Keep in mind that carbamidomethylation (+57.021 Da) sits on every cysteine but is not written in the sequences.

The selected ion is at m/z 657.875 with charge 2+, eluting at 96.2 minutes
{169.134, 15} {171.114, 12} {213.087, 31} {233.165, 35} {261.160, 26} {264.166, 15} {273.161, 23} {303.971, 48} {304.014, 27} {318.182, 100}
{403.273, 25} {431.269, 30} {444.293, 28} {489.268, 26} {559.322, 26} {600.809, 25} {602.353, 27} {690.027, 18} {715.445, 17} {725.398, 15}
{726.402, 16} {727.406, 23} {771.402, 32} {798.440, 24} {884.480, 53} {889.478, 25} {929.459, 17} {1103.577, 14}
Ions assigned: 444.293 [y_4]; 559.322 [y_5 +N(deam)]; 771.402 [y_7 +DP]; 884.480 [y_8 +I]; 171.114 [b_2 +GL]; 318.182 [b_3 +F]; 431.269 [b_4 +I]; 403.273 [a_4]
Candidate: GLFIIDPN(deam)GIVR
P(correct): 98%
Competing matches: none found
Monoisotopic mass: 1313.7343 Da
Bonds covered: 6 of 11
From protein: Thioredoxin-dependent peroxide reductase, mitochondrial (prdx3, Q5BJB9)
Measured neutral mass: 1313.735 Da
Order taken from the database: G1-L2, D6-P7, G9-R12

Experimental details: Species: Danio rerio. The sample: material: photoreceptor outer segments (retina); genotype: wild type sibling; time: adult, 5 months; extract: sucrose gradient enriched outer segments. Enzyme used for proteolysis: trypsin. Recorded with HCD fragmentation (instrument: Q Exactive HF).